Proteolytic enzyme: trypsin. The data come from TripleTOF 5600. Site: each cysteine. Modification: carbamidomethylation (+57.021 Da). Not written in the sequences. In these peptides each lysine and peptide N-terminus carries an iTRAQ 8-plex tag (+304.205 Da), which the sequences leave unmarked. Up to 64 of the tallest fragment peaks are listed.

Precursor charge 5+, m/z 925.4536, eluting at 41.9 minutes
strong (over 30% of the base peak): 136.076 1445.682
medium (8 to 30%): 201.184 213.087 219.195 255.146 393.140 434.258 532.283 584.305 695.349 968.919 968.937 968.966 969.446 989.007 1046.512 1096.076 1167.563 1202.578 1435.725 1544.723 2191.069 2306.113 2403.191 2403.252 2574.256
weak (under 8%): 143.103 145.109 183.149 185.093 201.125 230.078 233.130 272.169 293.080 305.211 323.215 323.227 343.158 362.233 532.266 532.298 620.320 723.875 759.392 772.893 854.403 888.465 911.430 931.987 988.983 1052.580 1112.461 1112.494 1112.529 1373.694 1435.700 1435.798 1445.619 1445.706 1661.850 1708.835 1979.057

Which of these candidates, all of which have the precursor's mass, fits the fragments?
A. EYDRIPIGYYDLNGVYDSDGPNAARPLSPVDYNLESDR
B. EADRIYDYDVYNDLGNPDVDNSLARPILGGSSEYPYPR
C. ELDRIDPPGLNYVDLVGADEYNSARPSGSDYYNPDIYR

The answer is B, EADRIYDYDVYNDLGNPDVDNSLARPILGGSSEYPYPR.

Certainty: 99%
Peak assignments: {"y2": 272.169, "y4": 532.283, "y5": 695.349, "y7": 911.430, "y10": 1112.494, "y13": 1435.725, "y16^2": 888.465, "y17^2": 931.987, "y18^2": 989.007, "y19^2": 1046.512, "y20^2": 1096.076, "y21": 2306.113, "y22": 2403.191, "y24": 2574.256, "b1": 434.258, "b3": 620.320, "b6": 1052.580, "b7^2": 584.305, "b9": 1445.682, "b10": 1544.723, "b10^2": 772.893, "b11^2": 854.403, "b13^2": 968.937, "y2-NH3": 255.146, "b4-NH3": 759.392, "internal PD-CO": 185.093, "internal PD": 213.087, "internal ND": 230.078, "internal NDL": 343.158, "internal YND": 393.140, "imm Y": 136.076, "cleaved tag": 305.211, "b13^2 isotope": 969.446}